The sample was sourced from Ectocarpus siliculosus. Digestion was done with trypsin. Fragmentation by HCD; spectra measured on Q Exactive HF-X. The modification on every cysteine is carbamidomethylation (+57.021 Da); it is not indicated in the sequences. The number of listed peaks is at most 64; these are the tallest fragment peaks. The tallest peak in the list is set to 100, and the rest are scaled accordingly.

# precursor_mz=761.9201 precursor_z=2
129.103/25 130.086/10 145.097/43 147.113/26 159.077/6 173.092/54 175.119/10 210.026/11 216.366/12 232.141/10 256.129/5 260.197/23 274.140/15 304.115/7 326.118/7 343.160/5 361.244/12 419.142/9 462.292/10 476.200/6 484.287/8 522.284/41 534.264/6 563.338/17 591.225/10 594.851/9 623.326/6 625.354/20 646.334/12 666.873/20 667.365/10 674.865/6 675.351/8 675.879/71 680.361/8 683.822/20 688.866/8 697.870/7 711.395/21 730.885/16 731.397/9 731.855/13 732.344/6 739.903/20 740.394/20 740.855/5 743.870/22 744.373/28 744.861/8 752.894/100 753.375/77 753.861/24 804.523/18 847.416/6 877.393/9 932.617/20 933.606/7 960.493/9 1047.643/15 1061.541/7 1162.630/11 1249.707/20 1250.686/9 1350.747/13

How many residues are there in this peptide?
Residues: 14.

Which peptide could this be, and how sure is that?
1) TATSDDKKLTTTLK, probability 99%

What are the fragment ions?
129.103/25 [y1-H2O] 130.086/10 [y1-NH3] 145.097/43 [a2] 147.113/26 [y1] 159.077/6 [?] 173.092/54 [b2] 175.119/10 [?] 210.026/11 [?] 216.366/12 [?] 232.141/10 [?] 256.129/5 [b3-H2O] 260.197/23 [y2] 274.140/15 [b3] 304.115/7 [int(TSD)] 326.118/7 [?] 343.160/5 [b4-H2O] 361.244/12 [y3] 419.142/9 [int(TSDD)] 462.292/10 [y4] 476.200/6 [b5] 484.287/8 [?] 522.284/41 [?] 534.264/6 [?] 563.338/17 [y5] 591.225/10 [b6] 594.851/9 [?] 623.326/6 [b12-H2O++] 625.354/20 [y11++] 646.334/12 [?] 666.873/20 [y12-H2O++] 667.365/10 [y12-NH3++] 674.865/6 [?] 675.351/8 [?] 675.879/71 [y12++] 680.361/8 [b13-NH3++] 683.822/20 [?] 688.866/8 [b13++] 697.870/7 [?] 711.395/21 [y13++] 730.885/16 [?] 731.397/9 [?] 731.855/13 [?] 732.344/6 [?] 739.903/20 [?] 740.394/20 [?] 740.855/5 [?] 743.870/22 [?] 744.373/28 [?] 744.861/8 [?] 752.894/100 [?] 753.375/77 [?] 753.861/24 [?] 804.523/18 [y7] 847.416/6 [b8] 877.393/9 [?] 932.617/20 [y8] 933.606/7 [?] 960.493/9 [b9] 1047.643/15 [y9] 1061.541/7 [b10] 1162.630/11 [?] 1249.707/20 [y11] 1250.686/9 [?] 1350.747/13 [y12]

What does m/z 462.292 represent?
For m/z 462.292, the assignment is y4: the last 4 residues (TTLK), charge 1+.

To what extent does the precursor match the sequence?
The mass error is +0.4 ppm, as the calculated m/z is 761.9198.